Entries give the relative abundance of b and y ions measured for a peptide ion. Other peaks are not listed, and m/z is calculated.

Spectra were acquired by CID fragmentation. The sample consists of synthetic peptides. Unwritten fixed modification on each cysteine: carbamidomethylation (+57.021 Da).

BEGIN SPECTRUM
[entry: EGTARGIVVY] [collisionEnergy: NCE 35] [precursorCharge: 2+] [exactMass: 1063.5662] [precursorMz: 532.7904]
182.081,21 (y1)
187.071,12 (b2)
281.150,29 (y2)
288.119,8 (b3)
343.185,8 (b7++)
359.156,4 (b4)
380.218,12 (y3)
389.235,4 (y7++)
392.719,17 (b8++)
439.758,12 (y8++)
442.253,100 (b9++)
515.257,38 (b5)
572.279,4 (b6)
685.363,25 (b7)
706.425,33 (y6)
777.462,4 (y7)
784.431,50 (b8)
883.500,42 (b9)
END SPECTRUM

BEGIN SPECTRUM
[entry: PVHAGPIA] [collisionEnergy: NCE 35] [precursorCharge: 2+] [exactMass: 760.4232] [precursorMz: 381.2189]
280.153,16 (b6++)
300.192,4 (y3)
334.187,4 (b3)
336.695,100 (b7++)
357.213,5 (y4)
405.224,4 (b4)
428.250,2 (y5)
462.246,5 (b5)
559.299,4 (b6)
672.383,14 (b7)
END SPECTRUM

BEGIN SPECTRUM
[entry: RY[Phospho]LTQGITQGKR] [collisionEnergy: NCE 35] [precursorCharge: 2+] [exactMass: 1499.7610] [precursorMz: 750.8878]
303.214,3 (y2)
360.235,19 (y3)
400.138,8 (b2)
444.257,2 (y8++)
488.294,7 (y4)
494.780,1 (y9++)
507.244,2 (b8++)
513.222,5 (b3)
551.322,1 (y10++)
571.274,5 (b9++)
589.342,22 (y5)
614.270,4 (b4)
663.832,6 (b11++)
672.837,5 (y11++)
702.426,78 (y6)
742.328,100 (b5)
759.447,11 (y7)
799.350,15 (b6)
887.506,7 (y8)
912.434,20 (b7)
988.553,4 (y9)
1013.482,3 (b8)
1101.637,3 (y10)
1141.540,7 (b9)
1198.562,5 (b10)
1326.657,37 (b11)
1344.667,3 (y11)
END SPECTRUM

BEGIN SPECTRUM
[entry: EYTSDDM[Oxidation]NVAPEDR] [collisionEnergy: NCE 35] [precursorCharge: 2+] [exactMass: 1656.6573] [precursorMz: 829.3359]
290.146,6 (y2)
419.188,2 (y3)
516.241,100 (y4)
587.278,70 (y5)
683.283,9 (y12++)
686.347,4 (y6)
711.247,1 (b6)
800.390,5 (y7)
947.425,3 (y8)
972.325,1 (b8)
1062.452,5 (y9)
1071.394,20 (b9)
1142.431,31 (b10)
1177.479,3 (y10)
1264.511,5 (y11)
1365.559,2 (y12)
END SPECTRUM

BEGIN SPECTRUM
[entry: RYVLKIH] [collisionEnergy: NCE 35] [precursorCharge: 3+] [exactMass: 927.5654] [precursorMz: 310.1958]
156.077,40 (y1)
199.132,5 (y3++)
255.674,29 (y4++)
266.666,2 (b4++)
269.161,37 (y2)
305.208,4 (y5++)
320.172,43 (b2)
330.713,2 (b5++)
386.739,2 (y6++)
387.255,22 (b6++)
397.256,81 (y3)
419.240,100 (b3)
510.340,33 (y4)
532.324,28 (b4)
END SPECTRUM

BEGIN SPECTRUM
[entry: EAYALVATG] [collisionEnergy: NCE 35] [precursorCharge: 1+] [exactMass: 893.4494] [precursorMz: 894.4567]
435.187,3 (b4)
531.314,4 (y6)
548.271,8 (b5)
647.340,52 (b6)
694.377,5 (y7)
718.377,50 (b7)
819.425,100 (b8)
END SPECTRUM

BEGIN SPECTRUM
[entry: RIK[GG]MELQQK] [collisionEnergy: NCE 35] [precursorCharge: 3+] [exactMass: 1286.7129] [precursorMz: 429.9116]
147.113,8 (y1)
256.669,32 (b3++)
258.661,24 (y4++)
270.192,25 (b2)
275.171,14 (y2)
322.189,39 (b4++)
323.182,4 (y5++)
386.710,66 (b5++)
388.702,24 (y6++)
403.230,29 (y3)
443.252,22 (b6++)
507.282,23 (b7++)
509.771,18 (y7++)
512.330,28 (b3)
516.314,100 (y4)
566.313,6 (y8++)
571.311,20 (b8++)
643.371,15 (b4)
645.357,51 (y5)
772.413,9 (b5)
776.397,21 (y6)
885.497,2 (b6)
END SPECTRUM

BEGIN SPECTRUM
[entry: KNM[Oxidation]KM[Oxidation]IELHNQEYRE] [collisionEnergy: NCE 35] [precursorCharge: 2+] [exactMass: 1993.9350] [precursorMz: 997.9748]
454.222,1 (b7++)
467.225,6 (y3)
518.276,1 (b4)
596.267,2 (y4)
724.326,3 (y5)
803.388,1 (y12++)
838.369,8 (y6)
876.906,1 (y13++)
907.438,3 (b7)
924.448,8 (b14++)
933.927,100 (y14++)
975.428,8 (y7)
1020.522,1 (b8)
1088.512,10 (y8)
1157.581,2 (b9)
1217.555,7 (y9)
1271.624,1 (b10)
1330.639,5 (y10)
1477.674,3 (y11)
1528.725,2 (b12)
END SPECTRUM

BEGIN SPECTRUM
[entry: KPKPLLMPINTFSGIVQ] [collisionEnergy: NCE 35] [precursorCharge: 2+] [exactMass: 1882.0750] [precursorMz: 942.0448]
416.250,2 (y4)
453.286,2 (b8++)
503.282,2 (y5)
564.387,2 (b5)
650.351,1 (y6)
677.471,5 (b6)
690.907,3 (b12++)
734.423,3 (b13++)
751.398,3 (y7)
762.934,9 (b14++)
808.511,13 (b7)
819.476,24 (b15++)
829.471,6 (y15++)
865.441,3 (y8)
869.010,100 (b16++)
877.997,13 (y16++)
905.564,8 (b8)
978.525,1 (y9)
1018.648,2 (b9)
1075.578,8 (y10)
1132.691,2 (b10)
1206.619,8 (y11)
1233.739,3 (b11)
1380.807,4 (b12)
1467.839,3 (b13)
1637.945,5 (b15)
1657.935,2 (y15)
1737.013,2 (b16)
END SPECTRUM

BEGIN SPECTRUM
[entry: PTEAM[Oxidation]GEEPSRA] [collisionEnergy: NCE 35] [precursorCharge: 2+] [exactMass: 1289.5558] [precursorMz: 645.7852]
199.108,5 (b2)
328.150,5 (b3)
399.187,9 (b4)
446.695,1 (y8++)
482.214,9 (y9++)
546.223,12 (b5)
559.283,100 (y5)
597.259,7 (y11++)
601.261,5 (b11++)
603.244,4 (b6)
688.326,7 (y6)
732.287,32 (b7)
745.348,39 (y7)
892.383,18 (y8)
963.420,17 (y9)
1092.463,14 (y10)
1193.510,4 (y11)
END SPECTRUM

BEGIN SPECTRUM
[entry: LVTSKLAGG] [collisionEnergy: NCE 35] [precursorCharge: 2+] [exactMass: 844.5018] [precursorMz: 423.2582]
213.160,38 (b2)
314.207,4 (b3)
317.182,3 (y4)
357.231,1 (b7++)
385.742,1 (b8++)
401.239,4 (b4)
445.277,2 (y5)
529.334,1 (b5)
532.309,5 (y6)
633.357,100 (y7)
713.456,3 (b7)
732.425,2 (y8)
END SPECTRUM

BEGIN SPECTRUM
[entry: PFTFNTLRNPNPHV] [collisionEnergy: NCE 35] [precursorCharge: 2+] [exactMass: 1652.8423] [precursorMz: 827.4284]
245.128,2 (b2)
255.145,4 (y2)
346.176,3 (b3)
352.198,47 (y3)
466.241,3 (y4)
493.245,2 (b4)
524.288,10 (y9++)
546.285,2 (b9++)
563.294,23 (y5)
581.310,4 (y10++)
594.812,6 (b10++)
607.287,3 (b5)
651.833,17 (b11++)
654.844,7 (y11++)
677.337,13 (y6)
700.359,19 (b12++)
705.368,22 (y12++)
708.335,4 (b6)
768.889,80 (b13++)
778.902,18 (y13++)
833.438,8 (y7)
946.522,12 (y8)
977.520,29 (b8)
1047.569,11 (y9)
1091.563,47 (b9)
1161.612,12 (y10)
1188.616,7 (b10)
1302.659,100 (b11)
1308.681,6 (y11)
1399.712,2 (b12)
1409.728,4 (y12)
END SPECTRUM